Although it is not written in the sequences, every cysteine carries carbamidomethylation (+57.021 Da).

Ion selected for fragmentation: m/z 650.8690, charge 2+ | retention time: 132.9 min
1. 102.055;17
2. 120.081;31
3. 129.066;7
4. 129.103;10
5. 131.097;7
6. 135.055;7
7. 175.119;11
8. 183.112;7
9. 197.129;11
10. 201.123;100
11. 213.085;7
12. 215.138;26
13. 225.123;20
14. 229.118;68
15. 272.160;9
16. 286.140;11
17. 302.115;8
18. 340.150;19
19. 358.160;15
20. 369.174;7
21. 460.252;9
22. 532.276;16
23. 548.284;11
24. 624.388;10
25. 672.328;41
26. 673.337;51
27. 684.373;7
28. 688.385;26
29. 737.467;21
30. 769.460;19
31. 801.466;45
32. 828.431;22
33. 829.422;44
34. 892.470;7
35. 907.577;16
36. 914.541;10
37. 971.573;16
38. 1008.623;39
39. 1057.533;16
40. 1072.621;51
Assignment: VETGIIRPGM[+15.9949]LV (prob. 0.99)
Modified residues: oxidation on M10
Formula: C57H101N15O17S
Calculated mass: 1299.7221 Da
Mass error: +1.1 ppm
Share of listed intensity explained: 55%
Explained peaks: 102.06 E immonium; 201.12 a2; 229.12 b2; 272.16 internal TGI; 302.12 internal PGM[+15.9949]; 369.17 b4-H2O; 532.28 y5; 624.39 y6-CH4SO; 688.39 y6; 737.47 y7-CH4SO; 769.46 b7; 801.47 y7; 907.58 y9-CH4SO; 914.54 y8; 971.57 y9; 1008.62 y10-CH4SO; 1072.62 y10

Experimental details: The sample was sourced from Physcomitrium patens. Digestion protease: trypsin. Mass spectrometer Q Exactive, fragmentation HCD.